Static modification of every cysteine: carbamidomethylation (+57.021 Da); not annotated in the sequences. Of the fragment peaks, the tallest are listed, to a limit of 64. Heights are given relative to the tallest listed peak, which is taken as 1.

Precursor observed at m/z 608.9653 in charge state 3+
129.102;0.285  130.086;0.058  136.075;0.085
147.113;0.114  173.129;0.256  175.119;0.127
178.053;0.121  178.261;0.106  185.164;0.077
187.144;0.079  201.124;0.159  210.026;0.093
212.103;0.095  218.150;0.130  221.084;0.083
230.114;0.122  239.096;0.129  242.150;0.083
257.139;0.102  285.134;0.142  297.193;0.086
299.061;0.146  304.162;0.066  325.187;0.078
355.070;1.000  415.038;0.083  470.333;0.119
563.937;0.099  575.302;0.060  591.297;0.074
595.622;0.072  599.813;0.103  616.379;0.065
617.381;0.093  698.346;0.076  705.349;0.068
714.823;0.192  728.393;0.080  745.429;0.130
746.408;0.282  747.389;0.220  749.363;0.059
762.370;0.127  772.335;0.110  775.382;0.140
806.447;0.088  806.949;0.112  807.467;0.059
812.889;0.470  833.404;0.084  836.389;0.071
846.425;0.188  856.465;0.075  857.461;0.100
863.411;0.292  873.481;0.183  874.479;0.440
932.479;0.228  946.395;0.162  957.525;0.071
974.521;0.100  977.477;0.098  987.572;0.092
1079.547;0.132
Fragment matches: 147.113 y1, 218.150 y2, 575.302 y5, 775.382 y7, 846.425 y8, 974.521 y9, 762.370 y13++, 812.889 y14++, 863.411 y15++, 201.124 b2, 129.102 y1-H2O, 130.086 y1-NH3, 173.129 a2, 136.075 imm Y
First choice: VTTEEYQKAAEEVEAK [99%]
PTMs: none; Formula: C78H125N19O31; Matched intensity: 27%; Bonds covered: 9 of 15; Measured neutral mass: 1823.874 Da

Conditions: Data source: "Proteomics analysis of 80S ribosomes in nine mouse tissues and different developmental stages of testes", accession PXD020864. Sample: Mus musculus. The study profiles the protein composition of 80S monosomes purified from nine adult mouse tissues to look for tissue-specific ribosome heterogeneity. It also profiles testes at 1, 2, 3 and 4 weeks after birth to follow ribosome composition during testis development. The sample: material: kidney; time: adult; extract: 80S ribosome (monosome) proteins. The protease used was trypsin. Mass spectrometer: Orbitrap Fusion Lumos. Fragmentation method: HCD.